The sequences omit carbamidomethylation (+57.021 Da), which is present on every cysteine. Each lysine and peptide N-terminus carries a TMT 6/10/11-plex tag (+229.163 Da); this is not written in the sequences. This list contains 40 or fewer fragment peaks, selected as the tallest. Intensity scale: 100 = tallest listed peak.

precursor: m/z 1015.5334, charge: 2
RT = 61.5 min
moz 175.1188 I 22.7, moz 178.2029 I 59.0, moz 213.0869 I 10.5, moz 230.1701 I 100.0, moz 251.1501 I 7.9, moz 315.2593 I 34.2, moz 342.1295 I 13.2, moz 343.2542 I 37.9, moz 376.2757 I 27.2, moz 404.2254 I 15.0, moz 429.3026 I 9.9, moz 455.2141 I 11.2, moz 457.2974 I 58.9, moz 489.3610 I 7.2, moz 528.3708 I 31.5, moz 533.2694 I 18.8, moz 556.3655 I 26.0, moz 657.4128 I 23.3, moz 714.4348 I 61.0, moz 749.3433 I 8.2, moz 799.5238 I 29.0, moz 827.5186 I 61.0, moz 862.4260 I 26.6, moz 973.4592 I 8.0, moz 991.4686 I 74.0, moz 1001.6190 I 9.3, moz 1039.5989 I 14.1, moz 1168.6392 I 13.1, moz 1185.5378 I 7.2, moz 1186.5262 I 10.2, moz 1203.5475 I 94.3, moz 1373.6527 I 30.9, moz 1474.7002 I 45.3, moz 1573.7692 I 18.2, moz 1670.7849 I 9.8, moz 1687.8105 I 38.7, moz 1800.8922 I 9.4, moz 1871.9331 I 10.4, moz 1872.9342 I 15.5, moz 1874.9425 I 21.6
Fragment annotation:
  175.1188 y1+ +R
  404.2254 y3+ +QT
  533.2694 y4+ +E
  749.3433 y6+ +SE
  862.4260 y7+ +L
  991.4686 y8+ +E
  1203.5475 y10+ +PD
  1373.6527 y12+ +GI
  1474.7002 y13+ +T
  1573.7692 y14+ +V
  1687.8105 y15+ +N
  343.2542 b1+ +I
  457.2974 b2+ +N
  556.3655 b3+ +V
  657.4128 b4+ +T
  714.4348 b5+ +G
  827.5186 b6+ +I
  1039.5989 b8+ +PD
  1168.6392 b9+ +E
  973.4592 y8-H2O+
  1185.5378 y10-H2O+
  1186.5262 y10-NH3+
  1670.7849 y15-NH3+
  315.2593 a1+
  429.3026 a2+
  528.3708 a3+
  799.5238 a6+
  213.0869 internal PD
  342.1295 internal PDE
  455.2141 internal IPDE
  230.1701 cleaved tag
Match: INVTGIPDELSEEQTR
Confidence: firm
Modified residues: only the fixed ones
Molecular formula: C83[13C]4H145N22[15N]O32
Precursor error: -0.4 ppm
Bond coverage: 12 of 15
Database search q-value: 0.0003
Organism: Mus musculus
Neutral mass: 2029.052 Da
Order taken from the database: P7-D8, S11-E12, Q14-T15

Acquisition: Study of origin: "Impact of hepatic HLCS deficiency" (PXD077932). Organism of origin: Mus musculus. Sample details: run type: fraction series; material: liver; genotype: Hlcs floxed; time: 24 h fasted; tmt mix: eGFP-injected control and iCre-injected Hlcs liver knockout; fraction: 16. Enzymatic digestion was performed using trypsin. Acquisition: HCD on Orbitrap Fusion Lumos.